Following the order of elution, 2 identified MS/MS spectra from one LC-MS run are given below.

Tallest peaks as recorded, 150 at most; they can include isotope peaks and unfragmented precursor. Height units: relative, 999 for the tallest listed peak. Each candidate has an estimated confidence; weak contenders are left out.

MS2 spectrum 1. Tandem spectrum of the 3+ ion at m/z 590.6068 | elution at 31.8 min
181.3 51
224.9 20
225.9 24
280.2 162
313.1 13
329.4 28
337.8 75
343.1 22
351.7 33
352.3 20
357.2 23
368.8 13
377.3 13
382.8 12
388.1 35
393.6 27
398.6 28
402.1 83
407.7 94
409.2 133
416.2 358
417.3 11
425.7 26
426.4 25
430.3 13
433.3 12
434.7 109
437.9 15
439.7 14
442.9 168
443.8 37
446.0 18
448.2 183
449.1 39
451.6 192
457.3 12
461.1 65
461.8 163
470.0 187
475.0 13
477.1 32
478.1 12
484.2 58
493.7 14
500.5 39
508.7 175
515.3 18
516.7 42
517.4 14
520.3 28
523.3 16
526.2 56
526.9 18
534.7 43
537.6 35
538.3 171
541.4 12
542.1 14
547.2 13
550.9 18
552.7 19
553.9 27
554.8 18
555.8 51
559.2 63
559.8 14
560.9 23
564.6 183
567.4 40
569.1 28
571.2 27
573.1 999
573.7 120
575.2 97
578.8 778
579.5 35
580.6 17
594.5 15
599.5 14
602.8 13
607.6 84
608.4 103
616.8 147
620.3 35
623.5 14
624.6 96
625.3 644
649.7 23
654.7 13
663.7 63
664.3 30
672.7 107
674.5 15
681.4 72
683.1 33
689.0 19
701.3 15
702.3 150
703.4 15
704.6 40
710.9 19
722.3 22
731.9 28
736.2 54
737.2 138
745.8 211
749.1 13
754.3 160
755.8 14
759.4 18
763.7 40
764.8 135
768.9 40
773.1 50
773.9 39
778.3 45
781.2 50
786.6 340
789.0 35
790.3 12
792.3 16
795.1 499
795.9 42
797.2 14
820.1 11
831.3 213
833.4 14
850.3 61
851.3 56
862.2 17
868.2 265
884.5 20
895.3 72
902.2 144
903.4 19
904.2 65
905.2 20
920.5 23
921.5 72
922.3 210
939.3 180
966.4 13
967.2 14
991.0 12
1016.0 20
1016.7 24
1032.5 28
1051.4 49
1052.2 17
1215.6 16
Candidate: SHYSNIEANESEEVR[Label:13C(6)]
Reliability: confident, 99%
Other possibilities: none found
Marked peaks: 280.2 [y2]; 409.2 [y3]; 538.3 [y4]; 625.3 [y5]; 754.3 [y6]; 868.2 [y7]; 434.7 [y7^2+]; 939.3 [y8]; 470.0 [y8^2+]; 388.1 [b3]; 702.3 [b6]; 351.7 [b6^2+]; 831.3 [b7]; 416.2 [b7^2+]; 451.6 [b8^2+]; 508.7 [b9^2+]; 573.1 [b10^2+]; 616.8 [b11^2+]; 681.4 [b12^2+]; 745.8 [b13^2+]; 795.1 [b14^2+]; 520.3 [y4-H2O]; 921.5 [y8-H2O]; 922.3 [y8-NH3]; 571.2 [b5-H2O]; 442.9 [b8-H2O^2+]; 786.6 [b14-H2O^2+]; 407.7 [b7-NH3^2+ or b7-H2O^2+]; 703.4 [b6 iso1]

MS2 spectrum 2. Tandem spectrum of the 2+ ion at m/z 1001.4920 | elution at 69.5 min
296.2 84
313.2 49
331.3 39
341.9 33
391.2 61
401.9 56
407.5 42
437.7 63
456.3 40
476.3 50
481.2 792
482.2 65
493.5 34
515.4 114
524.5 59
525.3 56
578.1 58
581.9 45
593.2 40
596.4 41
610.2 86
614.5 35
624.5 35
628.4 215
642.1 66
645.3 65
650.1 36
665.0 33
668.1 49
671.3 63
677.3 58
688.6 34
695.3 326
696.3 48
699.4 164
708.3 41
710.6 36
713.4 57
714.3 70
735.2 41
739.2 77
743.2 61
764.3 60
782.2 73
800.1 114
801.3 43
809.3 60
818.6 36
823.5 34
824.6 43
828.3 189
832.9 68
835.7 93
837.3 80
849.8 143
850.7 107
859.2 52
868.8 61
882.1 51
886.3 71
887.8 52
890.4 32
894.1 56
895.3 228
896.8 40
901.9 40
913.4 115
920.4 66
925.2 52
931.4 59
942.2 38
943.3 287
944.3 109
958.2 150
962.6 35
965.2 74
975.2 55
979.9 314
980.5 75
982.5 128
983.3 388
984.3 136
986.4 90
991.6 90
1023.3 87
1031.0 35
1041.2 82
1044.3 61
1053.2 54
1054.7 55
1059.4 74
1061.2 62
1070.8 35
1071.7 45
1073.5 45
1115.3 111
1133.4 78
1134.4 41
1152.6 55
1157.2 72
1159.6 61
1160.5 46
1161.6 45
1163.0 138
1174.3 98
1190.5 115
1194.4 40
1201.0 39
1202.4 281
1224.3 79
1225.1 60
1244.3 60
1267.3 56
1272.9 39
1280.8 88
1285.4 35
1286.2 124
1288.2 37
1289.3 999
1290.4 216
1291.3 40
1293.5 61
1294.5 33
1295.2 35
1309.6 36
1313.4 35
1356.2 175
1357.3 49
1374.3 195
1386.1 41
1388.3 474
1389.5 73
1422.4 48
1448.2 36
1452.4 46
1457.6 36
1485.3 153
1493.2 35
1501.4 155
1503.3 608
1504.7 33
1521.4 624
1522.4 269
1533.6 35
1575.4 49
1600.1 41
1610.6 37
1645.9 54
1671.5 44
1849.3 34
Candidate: VLGSGSLVSMQDEAFPAC[Carbamidomethyl]K[Label:13C(6)]
Reliability: confident, 99%
Other possibilities: none found
Marked peaks: 313.2 [y2]; 481.2 [y4]; 628.4 [y5]; 699.4 [y6]; 828.3 [y7]; 943.3 [y8]; 1202.4 [y10]; 1289.3 [y11]; 1388.3 [y12]; 1501.4 [y13]; 895.3 [y17^2+]; 713.4 [b8]; 800.1 [b9]; 931.4 [b10]; 1059.4 [b11]; 1174.3 [b12]; 1521.4 [b15]; 610.2 [y5-H2O]; 913.4 [b10-H2O]; 1041.2 [b11-H2O]; 1504.7 [b15-NH3]; 695.3 [b8-H2O or y12^2+]; 482.2 [y4 iso1]; 801.3 [b9 iso1]; 944.3 [y8 iso1]; 1290.4 [y11 iso1]; 1389.5 [y12 iso1]; 1522.4 [b15 iso1]

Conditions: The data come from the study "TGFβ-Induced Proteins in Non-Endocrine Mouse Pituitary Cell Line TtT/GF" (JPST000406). Origin (species): Mus musculus. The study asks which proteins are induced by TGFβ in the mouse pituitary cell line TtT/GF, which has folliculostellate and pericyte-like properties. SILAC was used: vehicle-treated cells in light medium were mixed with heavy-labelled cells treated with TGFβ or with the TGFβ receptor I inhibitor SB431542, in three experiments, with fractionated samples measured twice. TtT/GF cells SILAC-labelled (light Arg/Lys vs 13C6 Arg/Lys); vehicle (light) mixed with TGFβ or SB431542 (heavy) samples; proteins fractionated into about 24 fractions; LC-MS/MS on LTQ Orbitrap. Experimental condition: strain: TtT/GF; material: cultured cells; silac mix: vehicle (light) and SB431542 TGFβ receptor I inhibitor (heavy); fraction: fraction 4. For digestion, trypsin was used. Spectra from LTQ Orbitrap. Fragment tolerance: 0.5 m/z.